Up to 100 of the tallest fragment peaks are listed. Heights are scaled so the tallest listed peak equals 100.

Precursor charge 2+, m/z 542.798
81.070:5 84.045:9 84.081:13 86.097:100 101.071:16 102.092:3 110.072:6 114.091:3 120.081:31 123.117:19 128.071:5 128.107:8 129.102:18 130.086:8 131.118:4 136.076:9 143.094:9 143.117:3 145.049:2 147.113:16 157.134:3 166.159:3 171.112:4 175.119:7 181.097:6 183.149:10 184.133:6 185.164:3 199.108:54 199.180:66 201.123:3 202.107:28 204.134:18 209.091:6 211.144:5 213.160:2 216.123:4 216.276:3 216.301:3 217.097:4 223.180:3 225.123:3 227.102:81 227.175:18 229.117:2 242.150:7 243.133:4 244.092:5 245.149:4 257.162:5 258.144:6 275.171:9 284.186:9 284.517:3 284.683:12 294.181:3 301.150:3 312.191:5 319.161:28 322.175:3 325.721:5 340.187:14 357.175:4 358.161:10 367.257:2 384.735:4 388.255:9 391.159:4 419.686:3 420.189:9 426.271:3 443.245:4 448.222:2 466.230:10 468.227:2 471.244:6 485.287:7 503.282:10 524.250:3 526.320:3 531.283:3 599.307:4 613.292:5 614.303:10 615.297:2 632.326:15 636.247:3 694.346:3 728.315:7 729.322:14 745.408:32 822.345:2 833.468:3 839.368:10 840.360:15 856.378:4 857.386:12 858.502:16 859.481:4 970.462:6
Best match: [Delta:H(2)C(2)]-EAILEDLQK
Estimated probability: 0.85
Bonds covered: 7 of 8
Neutral mass: 1083.581 Da
Assignments:
147.11: y1
275.17: y2
388.26: y3
503.28: y4
632.33: y5
745.41: y6
227.10: b2
340.19: b3
129.10: y1-H2O
130.09: y1-NH3
257.16: y2-H2O
258.14: y2-NH3
615.30: y5-NH3
209.09: b2-H2O
322.18: b3-H2O
128.07: a1
199.11: a2
312.19: a3
357.18: int(DLQ)
358.16: int(LED)
471.24: int(ILED)
84.05: imm. E-H2O
84.08: imm. K-NH3
86.10: imm. L/I
101.07: imm. Q

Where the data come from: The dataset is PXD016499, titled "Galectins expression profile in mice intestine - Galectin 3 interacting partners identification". In terms of species, the sample is from Mus musculus. The sample: strain: C57BL/6; material: jejunum enterocytes. Proteolysis: trypsin. These are HCD spectra.